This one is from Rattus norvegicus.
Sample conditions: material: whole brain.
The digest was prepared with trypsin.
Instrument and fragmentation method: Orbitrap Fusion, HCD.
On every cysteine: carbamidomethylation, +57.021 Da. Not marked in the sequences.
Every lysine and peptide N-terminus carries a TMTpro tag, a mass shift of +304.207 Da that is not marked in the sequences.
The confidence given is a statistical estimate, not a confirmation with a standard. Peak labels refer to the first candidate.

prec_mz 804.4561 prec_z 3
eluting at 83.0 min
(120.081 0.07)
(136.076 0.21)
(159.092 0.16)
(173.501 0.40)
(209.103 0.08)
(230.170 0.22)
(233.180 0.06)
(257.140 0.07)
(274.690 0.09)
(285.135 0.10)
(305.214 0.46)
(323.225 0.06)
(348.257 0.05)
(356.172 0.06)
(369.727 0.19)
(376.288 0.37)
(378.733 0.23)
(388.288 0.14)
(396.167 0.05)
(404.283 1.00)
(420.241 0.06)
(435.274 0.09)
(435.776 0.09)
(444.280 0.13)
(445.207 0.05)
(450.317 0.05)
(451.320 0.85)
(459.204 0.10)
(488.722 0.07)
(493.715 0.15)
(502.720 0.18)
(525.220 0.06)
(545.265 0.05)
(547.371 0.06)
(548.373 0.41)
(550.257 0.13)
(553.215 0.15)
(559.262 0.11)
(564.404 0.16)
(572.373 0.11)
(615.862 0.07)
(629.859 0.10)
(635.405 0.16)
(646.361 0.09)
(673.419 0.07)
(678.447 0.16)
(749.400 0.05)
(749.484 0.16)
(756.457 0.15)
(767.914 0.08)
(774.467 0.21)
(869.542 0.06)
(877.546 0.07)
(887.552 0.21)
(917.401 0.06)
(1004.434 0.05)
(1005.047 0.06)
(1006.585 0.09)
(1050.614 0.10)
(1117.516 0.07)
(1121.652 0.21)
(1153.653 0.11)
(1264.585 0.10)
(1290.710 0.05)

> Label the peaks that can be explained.
451.320 y1+, 564.404 y2+, 678.447 y3+, 749.484 y4+, 877.546 y5+, 1006.585 y6+, 1153.653 y7+, 1290.710 y8+, 404.283 b1+, 572.373 b3+, 673.419 b4+, 774.467 b5+, 887.552 b6+, 1050.614 b7+, 1121.652 b8+, 629.859 b9++, 767.914 b11++, 756.457 b5-H2O+, 869.542 b6-H2O+, 376.288 a1+, 209.103 internal-AH, 257.140 internal-HF-CO, 285.135 internal-HF, 356.172 internal-AHF, 120.081 Imm-F, 136.076 Imm-Y, 305.214 tag ion

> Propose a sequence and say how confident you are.
VPATTLYAHFEQANIK
Confidence: confident
Could also be: nothing close

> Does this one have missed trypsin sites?
The peptide contains none.

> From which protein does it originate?
Nuclear pore complex protein Nup54 (Nup54, P70582), residues 259 to 274.